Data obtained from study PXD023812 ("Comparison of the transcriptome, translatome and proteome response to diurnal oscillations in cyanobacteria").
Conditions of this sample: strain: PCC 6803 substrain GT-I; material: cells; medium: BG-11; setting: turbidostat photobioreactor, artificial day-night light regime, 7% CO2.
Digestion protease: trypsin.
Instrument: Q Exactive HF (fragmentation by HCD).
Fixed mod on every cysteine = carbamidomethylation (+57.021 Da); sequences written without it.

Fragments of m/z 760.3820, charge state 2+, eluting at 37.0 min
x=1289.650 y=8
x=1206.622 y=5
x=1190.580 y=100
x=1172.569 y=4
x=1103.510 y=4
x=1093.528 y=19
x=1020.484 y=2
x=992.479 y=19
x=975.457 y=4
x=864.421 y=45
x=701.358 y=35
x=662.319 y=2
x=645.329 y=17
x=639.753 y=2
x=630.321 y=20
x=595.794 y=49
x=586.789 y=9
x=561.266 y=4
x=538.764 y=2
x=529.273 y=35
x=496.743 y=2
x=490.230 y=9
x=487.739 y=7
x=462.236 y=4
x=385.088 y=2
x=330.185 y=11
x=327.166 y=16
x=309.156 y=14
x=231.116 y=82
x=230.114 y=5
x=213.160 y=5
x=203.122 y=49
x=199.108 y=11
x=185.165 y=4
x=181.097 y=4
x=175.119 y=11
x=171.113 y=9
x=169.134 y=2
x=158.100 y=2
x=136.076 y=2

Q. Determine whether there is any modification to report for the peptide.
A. The answer is no.

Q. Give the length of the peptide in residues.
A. Peptide length = 14 residues.

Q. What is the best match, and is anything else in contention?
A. MVVPTQYATPAADR - 99%

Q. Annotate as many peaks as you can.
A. 1190.58: y11 | 231.12: b2 | 595.79: y11²⁺ | 203.12: a2 | 864.42: y8 | 529.27: y5 | 701.36: y7 | 630.32: y6 | 992.48: y9 | 1093.53: y10 | 645.33: y12²⁺ | 327.17: int PTQ | 309.16: int PTQ-H2O | 175.12: y1 | 330.19: b3 | 199.11: int PT | 171.11: int PT-CO | 586.79: y11-H2O²⁺ | 490.23: int PTQY | 1289.65: y12 | 487.74: y9-H2O²⁺ | 230.11: int TQ | 1172.57: y11-H2O | 561.27: int PTQYA | 181.10: int PT-H2O | 975.46: y9-NH3 | 662.32: int PTQYAT | 136.08: Y immonium | 496.74: y9²⁺

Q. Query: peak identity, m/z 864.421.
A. Ion y8 is the peak at m/z 864.421: the last 8 residues (YATPAADR), charge 1+.